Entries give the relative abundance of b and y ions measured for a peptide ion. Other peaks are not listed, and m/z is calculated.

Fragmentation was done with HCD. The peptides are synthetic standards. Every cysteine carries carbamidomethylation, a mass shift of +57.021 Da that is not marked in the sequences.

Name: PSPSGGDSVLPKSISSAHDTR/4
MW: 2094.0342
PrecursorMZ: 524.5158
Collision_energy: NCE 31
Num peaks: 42
175.119 6 y1
185.092 86 b2
264.630 18 y4^2
276.167 82 y2
300.148 1 y5^2
343.664 4 y6^2
367.860 1 y10^3
369.177 2 b4
387.180 7 y7^2
391.194 13 y3
400.211 31 y11^3
437.905 8 y12^3
487.239 15 y9^2
499.939 6 y14^3
528.253 21 y4
538.281 5 y15^3
551.286 13 y10^2
557.288 7 y16^3
576.295 21 y17^3
598.247 6 b7
599.290 14 y5
599.812 100 y11^2
605.309 33 b13^2
637.657 93 y19^3
656.354 34 y12^2
666.668 12 y20^3
686.322 15 y6
705.889 7 y13^2
749.405 14 y14^2
773.354 32 y7
784.347 7 b9
806.918 5 y15^2
835.429 6 y16^2
863.940 29 y17^2
886.438 14 y8
897.431 2 b10
907.456 52 y18^2
955.982 1 y19^2
973.470 33 y9
1101.565 4 y10
1198.617 19 y11
1311.702 1 y12

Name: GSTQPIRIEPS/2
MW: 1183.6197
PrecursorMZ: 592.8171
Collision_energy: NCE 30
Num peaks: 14
106.050 2 y1
145.061 4 b2
203.103 69 y2
374.167 3 b4
406.237 7 y7^2
491.769 2 b9^2
540.296 2 b10^2
601.330 7 y5
714.414 4 y6
740.405 4 b7
811.467 100 y7
853.489 4 b8
939.526 5 y8
982.532 39 b9

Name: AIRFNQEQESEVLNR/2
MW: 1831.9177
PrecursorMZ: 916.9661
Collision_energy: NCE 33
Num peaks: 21
175.119 100 y1
185.128 25 b2
289.162 26 y2
341.230 38 b3
402.246 28 y3
501.314 74 y4
602.341 27 b5
717.389 74 y6
824.906 26 y13^2
846.432 46 y7
859.442 58 b7
974.490 66 y8
987.501 33 b8
1103.533 40 y9
1116.543 50 b9
1231.591 17 y10
1332.618 88 b11
1345.634 30 y11
1431.686 17 b12
1492.703 43 y12
1658.813 52 b14

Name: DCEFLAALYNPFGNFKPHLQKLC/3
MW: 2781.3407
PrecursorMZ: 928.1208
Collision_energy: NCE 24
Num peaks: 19
179.048 32 y1
276.065 32 b2
405.107 52 b3
552.176 33 b4
665.260 21 b5
736.297 22 b6
793.419 34 y13^2
807.334 20 b7
850.440 24 y14^2
895.482 12 y7
920.418 18 b8
931.972 59 y15^2
988.514 47 y16^2
1024.033 66 y17^2
1059.551 100 y18^2
1116.093 51 y19^2
1189.628 28 y20^2
1254.149 16 y21^2
1585.831 9 y13

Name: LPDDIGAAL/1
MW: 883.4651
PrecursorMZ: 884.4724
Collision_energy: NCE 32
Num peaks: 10
203.139 2 y2
211.144 6 b2
326.171 6 b3
441.198 100 b4
444.282 3 y5
554.282 21 b5
611.304 9 b6
682.341 15 b7
753.378 13 b8
771.388 11 y8

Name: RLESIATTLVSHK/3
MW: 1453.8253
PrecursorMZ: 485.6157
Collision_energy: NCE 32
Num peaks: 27
147.113 11 y1
235.640 1 y4^2
270.192 3 b2
284.172 27 y2
292.182 6 y5^2
300.179 2 b5^2
335.698 7 b6^2
342.706 10 y6^2
371.204 47 y3
386.222 6 b7^2
393.229 10 y7^2
399.235 13 b3
428.748 6 y8^2
470.272 69 y4
485.290 3 y9^2
486.267 96 b4
583.356 52 y5
593.327 1 y11^2
599.351 100 b5
654.867 2 b12^2
670.388 71 b6
684.404 43 y6
771.436 13 b7
785.452 32 y7
856.489 15 y8
872.484 13 b8
985.568 3 b9

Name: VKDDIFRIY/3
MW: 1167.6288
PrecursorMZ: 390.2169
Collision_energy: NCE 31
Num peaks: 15
182.081 11 y1
228.171 7 b2
229.616 13 b4^2
295.165 4 y2
299.671 2 y4^2
343.198 5 b3
437.743 7 b7^2
451.266 37 y3
458.225 34 b4
535.287 6 y8^2
571.309 3 b5
598.335 100 y4
711.419 4 y5
826.446 4 y6
941.473 6 y7

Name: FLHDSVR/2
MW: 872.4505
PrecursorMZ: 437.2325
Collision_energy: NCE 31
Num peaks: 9
175.119 8 y1
261.160 2 b2
307.156 100 y5^2
361.219 18 y3
363.698 16 y6^2
398.219 5 b3
476.246 39 y4
613.305 44 y5
726.389 4 y6

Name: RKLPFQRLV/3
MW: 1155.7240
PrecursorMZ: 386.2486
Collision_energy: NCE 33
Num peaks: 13
199.647 10 b3^2
248.174 32 b4^2
285.203 31 b2
321.708 9 b5^2
380.229 7 y6^2
387.271 75 y3
398.287 44 b3
463.788 2 b7^2
515.330 100 y4
642.409 9 b5
662.398 48 y5
759.451 19 y6
770.467 2 b6

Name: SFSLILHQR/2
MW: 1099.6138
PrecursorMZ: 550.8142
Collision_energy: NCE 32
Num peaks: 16
175.119 13 y1
235.108 38 b2
277.164 5 y4^2
303.178 18 y2
322.140 33 b3
333.706 10 y5^2
390.248 11 y6^2
433.764 27 y7^2
435.224 12 b4
440.236 48 y3
507.298 9 y8^2
548.308 5 b5
553.320 92 y4
666.405 71 y5
779.489 29 y6
866.521 100 y7

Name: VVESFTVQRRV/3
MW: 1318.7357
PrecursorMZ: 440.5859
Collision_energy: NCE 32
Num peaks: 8
199.144 6 b2
274.187 2 y2
379.735 2 y6^2
453.269 3 y7^2
496.785 25 y8^2
561.307 100 y9^2
601.836 1 b10^2
610.841 40 y10^2

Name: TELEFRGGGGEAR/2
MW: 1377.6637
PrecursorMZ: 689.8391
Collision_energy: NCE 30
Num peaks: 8
175.119 22 y1
231.098 22 b2
246.156 100 y2
453.731 56 y9^2
574.794 67 y11^2
603.284 22 y7
1133.522 67 b11
1204.559 11 b12